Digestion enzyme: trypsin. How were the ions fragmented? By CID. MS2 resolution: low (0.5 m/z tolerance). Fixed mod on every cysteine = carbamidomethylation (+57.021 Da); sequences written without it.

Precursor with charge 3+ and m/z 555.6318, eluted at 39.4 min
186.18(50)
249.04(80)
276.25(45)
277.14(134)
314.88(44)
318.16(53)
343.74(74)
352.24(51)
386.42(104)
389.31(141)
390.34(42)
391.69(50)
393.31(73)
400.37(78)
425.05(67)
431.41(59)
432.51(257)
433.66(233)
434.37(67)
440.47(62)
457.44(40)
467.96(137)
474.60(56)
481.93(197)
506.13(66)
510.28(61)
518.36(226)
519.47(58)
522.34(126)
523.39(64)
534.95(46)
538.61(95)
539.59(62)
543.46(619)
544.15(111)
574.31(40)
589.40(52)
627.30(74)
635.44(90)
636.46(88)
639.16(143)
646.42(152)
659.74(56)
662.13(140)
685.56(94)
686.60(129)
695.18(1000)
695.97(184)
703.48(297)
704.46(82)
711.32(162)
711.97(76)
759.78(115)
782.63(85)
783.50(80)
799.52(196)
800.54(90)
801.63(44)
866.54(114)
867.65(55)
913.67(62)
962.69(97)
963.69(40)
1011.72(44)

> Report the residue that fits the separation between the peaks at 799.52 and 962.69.
For a gap of 163.17, the match is tyrosine (Y), with residue mass 163.06.

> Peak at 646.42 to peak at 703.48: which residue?
It works out to 57.06, which fits glycine (G) (residue mass 57.02).

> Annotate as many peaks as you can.
y2 at 276.25, y3 at 389.31, y4 at 518.36, y5 at 646.42, y6 at 703.48, y6^2 at 352.24, y7 at 866.54, y12^2 at 695.18, y13^2 at 759.78, b2 at 277.14, b5 at 589.40, b7 at 799.52, b7^2 at 400.37, b8 at 962.69, b9^2 at 510.28, b10^2 at 574.31, b11^2 at 639.16, y3 iso1 at 390.34, y4 iso1 at 519.47, y6 iso1 at 704.46, b7 iso1 at 800.54, y7 iso1 at 867.65, b8 iso1 at 963.69

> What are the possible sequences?
1) FEAKLPLYGQELTR: highly likely, 90%

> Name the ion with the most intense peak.
The annotation at m/z 695.18 is y12^2, which stands for the last 12 residues (AKLPLYGQELTR), charge 2+.

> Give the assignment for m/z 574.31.
m/z 574.31, ion b10^2, the first 10 residues (FEAKLPLYGQ), charge 2+.